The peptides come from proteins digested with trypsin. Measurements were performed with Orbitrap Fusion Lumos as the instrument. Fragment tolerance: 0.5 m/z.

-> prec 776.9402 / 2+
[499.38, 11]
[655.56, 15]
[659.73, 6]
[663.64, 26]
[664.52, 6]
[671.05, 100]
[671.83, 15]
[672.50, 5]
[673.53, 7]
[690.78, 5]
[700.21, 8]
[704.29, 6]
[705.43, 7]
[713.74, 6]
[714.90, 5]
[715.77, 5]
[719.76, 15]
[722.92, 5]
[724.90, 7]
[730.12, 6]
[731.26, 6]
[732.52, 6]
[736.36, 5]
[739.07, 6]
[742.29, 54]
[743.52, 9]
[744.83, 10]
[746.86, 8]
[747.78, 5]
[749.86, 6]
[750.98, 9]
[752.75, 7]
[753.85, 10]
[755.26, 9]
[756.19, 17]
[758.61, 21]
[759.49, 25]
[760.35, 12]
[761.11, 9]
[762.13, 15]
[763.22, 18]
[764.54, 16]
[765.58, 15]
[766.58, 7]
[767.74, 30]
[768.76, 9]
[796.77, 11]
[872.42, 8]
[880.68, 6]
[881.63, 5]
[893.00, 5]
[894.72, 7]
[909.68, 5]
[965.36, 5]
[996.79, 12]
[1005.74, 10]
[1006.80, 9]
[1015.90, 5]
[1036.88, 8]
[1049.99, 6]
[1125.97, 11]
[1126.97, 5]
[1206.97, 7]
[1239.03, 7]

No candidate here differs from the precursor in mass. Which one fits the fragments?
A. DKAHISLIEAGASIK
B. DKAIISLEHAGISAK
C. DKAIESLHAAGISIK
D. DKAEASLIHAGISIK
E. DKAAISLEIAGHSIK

C

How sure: 0.99
Ions assigned: 659.73 -> y7, 796.77 -> y8 +H, 909.68 -> y9 +L, 996.79 -> y10 +S, 1125.97 -> y11 +E, 1239.03 -> y12 +I, 655.56 -> y13^2 +A, 719.76 -> y14^2 +K, 894.72 -> b8, 1036.88 -> b10 +AA, 1206.97 -> b12 +GI, 1126.97 -> y11 isotope